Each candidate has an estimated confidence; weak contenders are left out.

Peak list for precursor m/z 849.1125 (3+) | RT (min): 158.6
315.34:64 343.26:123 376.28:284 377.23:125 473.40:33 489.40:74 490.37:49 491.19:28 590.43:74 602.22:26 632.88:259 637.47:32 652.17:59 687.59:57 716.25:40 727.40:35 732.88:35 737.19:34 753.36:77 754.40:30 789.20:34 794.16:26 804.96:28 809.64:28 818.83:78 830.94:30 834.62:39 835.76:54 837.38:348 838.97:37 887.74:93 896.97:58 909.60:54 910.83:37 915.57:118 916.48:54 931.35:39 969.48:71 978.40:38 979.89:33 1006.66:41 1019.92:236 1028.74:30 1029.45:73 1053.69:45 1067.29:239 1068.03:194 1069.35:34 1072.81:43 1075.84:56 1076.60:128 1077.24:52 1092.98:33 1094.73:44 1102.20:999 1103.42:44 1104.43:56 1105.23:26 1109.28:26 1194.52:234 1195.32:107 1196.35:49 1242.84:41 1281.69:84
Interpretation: (+229.16)-LPFEESSFDAVYGVYTLK(+229.16) + a sodium ion in place of a proton (+21.982 Da) (site open)
Assignment confidence: 0.90
Protein match: Sterol 4-C-methyltransferase strm-1 (PAPYR_9081, A0ABQ8UBX8)
Position in protein: 177-194
Labelled peaks:
y1	376.28
y2	489.40
y3	590.43
y6	909.60
y9	1242.84
y14^2	915.57
y16^2	1053.69
y17^2	1102.20
b1	343.26
b14^2	896.97
y5-H2O	834.62
b16-H2O^2	1019.92
b17-H2O^2	1076.60
a1	315.34

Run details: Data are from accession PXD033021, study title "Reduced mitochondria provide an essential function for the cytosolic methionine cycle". The sample under study is from Paratrimastix pyriformis. Sample details: material: cells; tmt channels: differential centrifugation subcellular fractions (LOPIT). The proteins had been digested by trypsin. MS instrument: Orbitrap Fusion | fragmentation: CID. MS2 resolution: low (0.5 m/z tolerance).